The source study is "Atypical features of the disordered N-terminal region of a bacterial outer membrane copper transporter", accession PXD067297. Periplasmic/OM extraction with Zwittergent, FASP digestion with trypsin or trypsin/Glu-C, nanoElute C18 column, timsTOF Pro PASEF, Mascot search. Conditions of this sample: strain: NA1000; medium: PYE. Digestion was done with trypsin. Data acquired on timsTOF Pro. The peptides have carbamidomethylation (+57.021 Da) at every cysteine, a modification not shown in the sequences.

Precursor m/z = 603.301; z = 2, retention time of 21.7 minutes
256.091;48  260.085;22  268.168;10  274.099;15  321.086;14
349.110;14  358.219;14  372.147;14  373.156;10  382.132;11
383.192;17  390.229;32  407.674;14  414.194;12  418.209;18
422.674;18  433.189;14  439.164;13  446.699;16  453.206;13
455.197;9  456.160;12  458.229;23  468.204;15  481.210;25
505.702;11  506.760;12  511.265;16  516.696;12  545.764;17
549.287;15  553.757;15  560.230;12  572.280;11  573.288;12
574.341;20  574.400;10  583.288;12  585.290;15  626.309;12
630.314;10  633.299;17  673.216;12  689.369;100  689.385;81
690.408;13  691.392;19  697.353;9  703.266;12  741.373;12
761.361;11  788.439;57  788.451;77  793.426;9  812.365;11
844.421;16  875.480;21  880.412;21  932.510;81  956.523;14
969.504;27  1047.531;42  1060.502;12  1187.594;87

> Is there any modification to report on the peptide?
No modifications to list.

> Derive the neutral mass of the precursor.
1204.587 Da = 2 × (m/z − 1.00728).

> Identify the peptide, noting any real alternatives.
GTDGSVDAITAAK (99%)

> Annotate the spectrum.
256.09 b3-H2O, 274.10 b3, 390.23 y4, 689.39 y7, 788.45 y8, 875.48 y9, 932.51 y10, 1047.53 y11

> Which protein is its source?
Elongation factor Ts (tsf, B8GWS2), residues 106 to 118.

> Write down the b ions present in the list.
b3.